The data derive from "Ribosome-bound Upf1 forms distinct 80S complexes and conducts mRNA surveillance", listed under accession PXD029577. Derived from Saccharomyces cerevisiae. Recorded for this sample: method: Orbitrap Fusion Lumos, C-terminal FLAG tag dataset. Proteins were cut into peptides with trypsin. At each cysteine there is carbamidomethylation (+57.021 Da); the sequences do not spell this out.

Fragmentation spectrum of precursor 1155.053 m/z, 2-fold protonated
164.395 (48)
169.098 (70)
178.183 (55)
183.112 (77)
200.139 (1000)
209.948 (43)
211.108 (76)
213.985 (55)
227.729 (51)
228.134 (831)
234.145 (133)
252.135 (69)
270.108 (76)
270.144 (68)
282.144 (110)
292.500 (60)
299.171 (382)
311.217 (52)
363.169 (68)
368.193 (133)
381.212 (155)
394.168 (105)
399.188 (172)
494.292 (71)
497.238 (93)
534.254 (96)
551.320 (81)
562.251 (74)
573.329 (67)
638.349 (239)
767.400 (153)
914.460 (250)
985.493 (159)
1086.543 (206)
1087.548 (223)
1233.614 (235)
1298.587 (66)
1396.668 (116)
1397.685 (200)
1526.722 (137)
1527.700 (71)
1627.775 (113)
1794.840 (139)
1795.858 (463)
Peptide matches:
  NIASEPATEYFTAFESGIFSK	0.99
Modified residues: none
Elemental formula: C106H153N23O35
Monoisotopic mass: 2308.0899 Da
Share of listed intensity explained: 73%
Bond coverage: 14 of 20
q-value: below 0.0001
Source protein: Dolichyl-diphosphooligosaccharide--protein glycosyltransferase subunit 1 (OST1, P41543)
Taxon: Saccharomyces cerevisiae
Neutral mass: 2308.091 Da
Residues whose order the peaks leave open: N1-I2, S4-E5, P6-E9, S20-K21
Fragment assignments:
a2: 200.139
b2: 228.134
b3: 299.171
y8: 914.460
y6: 638.349
y11: 1233.614
y10 isotope: 1087.548
y10: 1086.543
int(EPAT): 399.188
y9: 985.493
y3: 381.212
y7: 767.400
y16: 1794.840
y2: 234.145
b4-H2O: 368.193
y12: 1396.668
b3-NH3: 282.144
b5-H2O: 497.238
y5: 551.320
b2-NH3: 211.108
int(PATEY): 562.251
y4: 494.292
int(PA): 169.098
int(PAT-H2O): 252.135
int(PAT): 270.144